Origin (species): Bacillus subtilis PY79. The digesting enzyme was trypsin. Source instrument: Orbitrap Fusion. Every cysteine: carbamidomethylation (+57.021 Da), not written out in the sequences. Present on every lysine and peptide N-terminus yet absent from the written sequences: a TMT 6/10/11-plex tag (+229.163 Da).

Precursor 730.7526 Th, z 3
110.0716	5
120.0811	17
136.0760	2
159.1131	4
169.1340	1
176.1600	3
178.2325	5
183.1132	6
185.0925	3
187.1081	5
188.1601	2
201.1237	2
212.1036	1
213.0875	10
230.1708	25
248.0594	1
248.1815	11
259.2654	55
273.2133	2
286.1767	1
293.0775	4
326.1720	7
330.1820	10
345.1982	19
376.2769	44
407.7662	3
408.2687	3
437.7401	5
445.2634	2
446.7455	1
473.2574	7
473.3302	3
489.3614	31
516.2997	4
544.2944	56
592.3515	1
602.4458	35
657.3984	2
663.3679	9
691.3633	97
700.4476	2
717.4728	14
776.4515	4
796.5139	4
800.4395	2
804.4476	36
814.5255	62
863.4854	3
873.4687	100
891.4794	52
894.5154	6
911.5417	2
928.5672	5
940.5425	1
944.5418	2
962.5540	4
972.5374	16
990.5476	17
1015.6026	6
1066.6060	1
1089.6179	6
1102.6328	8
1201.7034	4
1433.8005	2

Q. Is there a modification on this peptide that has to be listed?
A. Negative.

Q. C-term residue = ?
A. Lysine [K].

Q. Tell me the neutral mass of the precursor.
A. It is 2189.236 Da, since (m/z − 1.00728) × 3 gives that value.

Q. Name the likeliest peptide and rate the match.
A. NGAAFISVVSSNPDLLK
Assignment confidence: confident, 99%

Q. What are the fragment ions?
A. 120.0811 (imm F), 159.1131 (internal SV-CO), 183.1132 (internal IS-H2O), 185.0925 (internal PD-CO), 187.1081 (internal SV), 201.1237 (internal IS), 212.1036 (internal NP), 213.0875 (internal PD), 230.1708 (tag ion), 286.1767 (internal SVV), 326.1720 (internal PDL), 376.2769 (y1), 407.7662 (y5²⁺), 489.3614 (y2), 592.3515 (y9-H2O²⁺), 602.4458 (y3), 700.4476 (y4-NH3), 717.4728 (y4), 796.5139 (y5-H2O), 814.5255 (y5), 873.4687 (b7-NH3), 911.5417 (y6-NH3), 928.5672 (y6), 972.5374 (b8-NH3), 1015.6026 (y7), 1102.6328 (y8), 1201.7034 (y9)